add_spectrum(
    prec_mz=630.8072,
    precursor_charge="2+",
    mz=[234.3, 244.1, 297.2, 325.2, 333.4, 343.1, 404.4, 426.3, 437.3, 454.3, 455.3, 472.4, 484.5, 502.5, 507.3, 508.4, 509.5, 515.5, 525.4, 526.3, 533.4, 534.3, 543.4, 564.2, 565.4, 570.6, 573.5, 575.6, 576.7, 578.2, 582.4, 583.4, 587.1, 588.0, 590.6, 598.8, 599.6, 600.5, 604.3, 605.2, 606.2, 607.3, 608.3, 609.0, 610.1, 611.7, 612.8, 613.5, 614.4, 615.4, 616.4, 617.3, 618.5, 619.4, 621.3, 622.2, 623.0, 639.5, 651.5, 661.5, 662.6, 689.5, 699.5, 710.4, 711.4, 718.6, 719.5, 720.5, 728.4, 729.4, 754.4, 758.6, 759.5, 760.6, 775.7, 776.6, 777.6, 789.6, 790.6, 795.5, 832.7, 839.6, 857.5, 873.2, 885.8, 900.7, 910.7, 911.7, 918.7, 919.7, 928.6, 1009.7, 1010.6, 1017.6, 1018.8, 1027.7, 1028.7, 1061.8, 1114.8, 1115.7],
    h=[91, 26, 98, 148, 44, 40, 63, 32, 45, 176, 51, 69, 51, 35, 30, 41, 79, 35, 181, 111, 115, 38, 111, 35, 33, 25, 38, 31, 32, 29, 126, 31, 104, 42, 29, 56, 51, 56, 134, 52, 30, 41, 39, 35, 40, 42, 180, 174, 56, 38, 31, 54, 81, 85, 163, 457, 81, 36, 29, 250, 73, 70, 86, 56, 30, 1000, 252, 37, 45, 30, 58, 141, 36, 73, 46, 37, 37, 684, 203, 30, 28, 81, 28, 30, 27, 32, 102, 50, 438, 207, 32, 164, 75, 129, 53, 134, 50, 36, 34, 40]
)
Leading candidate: ENVEAGGAEAVSK, probability 0.99
Elemental formula: C51H85N15O22; Monoisotopic mass: 1259.5994 Da; Precursor mass error: +0.4 ppm; Intensity explained: 59%; Cleavages seen: 9 of 12; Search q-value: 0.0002; Protein: NAD(P)-binding domain-containing protein (SELMODRAFT_439356, D8R3U6); Taxon: Selaginella moellendorffii; Precursor neutral mass: 1259.600 Da; Order not fixed by the main ion series: E1-N2, G7-A8, S12-K13
What each peak is: 718.6: y8; 789.6: y9; 622.2: precursor-H2O 2+; 918.7: y10; 719.5: y8 isotope; 661.5: y7; 919.7: y10 isotope; 790.6: y9 isotope; 525.4: b5-H2O; 454.3: b4-H2O; 1009.7: b11-H2O; 325.2: b3-H2O; 1027.7: b11; 1017.6: y11; 582.4: b6-H2O; 533.4: y5; 543.4: b5; 234.3: y2; 662.6: y7 isotope; 472.4: b4; 404.4: y4; 710.4: b8-H2O; 600.5: b6; 1018.8: y11 isotope; 1028.7: b11 isotope; 728.4: b8; 333.4: y3; 534.3: y5 isotope; 639.5: b7-H2O; 928.6: b10; 857.5: b9; 244.1: b2

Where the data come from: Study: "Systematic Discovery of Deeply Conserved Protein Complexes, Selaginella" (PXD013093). Sample source (organism): Selaginella moellendorffii. Sample conditions: run type: fraction series; material: green tissue; extract: native protein extract, size exclusion chromatography; fraction: SEC fraction 05. Digest: trypsin. Analysis was carried out on Orbitrap Fusion Lumos. Low-resolution MS/MS; allow 0.5 m/z on fragment masses.